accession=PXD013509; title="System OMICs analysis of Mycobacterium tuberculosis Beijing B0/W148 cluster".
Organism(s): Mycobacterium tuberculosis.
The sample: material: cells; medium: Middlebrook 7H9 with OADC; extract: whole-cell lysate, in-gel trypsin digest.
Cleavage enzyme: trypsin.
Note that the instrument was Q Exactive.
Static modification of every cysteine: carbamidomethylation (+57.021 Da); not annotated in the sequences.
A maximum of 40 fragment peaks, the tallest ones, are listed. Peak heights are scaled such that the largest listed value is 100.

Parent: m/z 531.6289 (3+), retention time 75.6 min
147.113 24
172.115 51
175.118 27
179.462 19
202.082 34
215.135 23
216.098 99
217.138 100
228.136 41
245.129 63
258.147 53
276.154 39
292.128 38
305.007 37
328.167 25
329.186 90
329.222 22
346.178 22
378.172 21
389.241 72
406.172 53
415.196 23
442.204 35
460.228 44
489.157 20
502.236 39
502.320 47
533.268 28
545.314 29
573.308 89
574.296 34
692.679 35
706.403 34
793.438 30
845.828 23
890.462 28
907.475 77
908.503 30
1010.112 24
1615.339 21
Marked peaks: y1 147.113; int(NS) 202.082; int(TN) 216.098; a2 217.138; b2 245.129; y2-H2O 258.147; y2 276.154; int(SGF) 292.128; b3-H2O 328.167; b3 346.178; y3 389.241; int(NSGF) 406.172; b4-H2O 442.204; b4 460.228; y4 502.320; b5 573.308; y6 706.403; y7 793.438; y8-NH3 890.462; y8 907.475
Best hit: MLTNLINSGFILEK (99%)
PTMs: none | Molecular formula: C72H121N17O21S | Cleavages seen: 11 of 13 | Taxon: Mycobacterium tuberculosis